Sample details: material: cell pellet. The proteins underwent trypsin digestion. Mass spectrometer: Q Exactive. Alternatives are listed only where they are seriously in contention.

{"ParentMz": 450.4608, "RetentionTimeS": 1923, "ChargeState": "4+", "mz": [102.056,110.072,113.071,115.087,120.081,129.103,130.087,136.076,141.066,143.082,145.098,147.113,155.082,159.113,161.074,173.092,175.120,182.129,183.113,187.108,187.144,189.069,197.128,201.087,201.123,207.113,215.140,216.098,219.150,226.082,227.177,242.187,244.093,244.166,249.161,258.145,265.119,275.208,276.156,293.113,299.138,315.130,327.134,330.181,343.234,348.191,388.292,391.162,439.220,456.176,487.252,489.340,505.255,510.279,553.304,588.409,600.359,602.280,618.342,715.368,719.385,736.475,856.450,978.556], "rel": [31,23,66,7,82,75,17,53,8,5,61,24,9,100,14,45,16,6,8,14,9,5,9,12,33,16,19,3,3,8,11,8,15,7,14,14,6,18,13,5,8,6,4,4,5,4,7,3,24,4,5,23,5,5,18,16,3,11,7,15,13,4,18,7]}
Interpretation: GMELAGC[+57.0215]SHHTLMQAR
Probability: 90%
Elemental formula: C72H119N25O23S3
Explained intensity: 12%
Order not shown by the fragments: G1-M2, E3-H9, M13-A15
Fragment annotation:
ion	m/z
y1+	175.12
y4+	505.26
y5+	618.34
y6+	719.39
y7+	856.45
b2+	189.07
a2+	161.07
E immonium	102.06
H immonium	110.07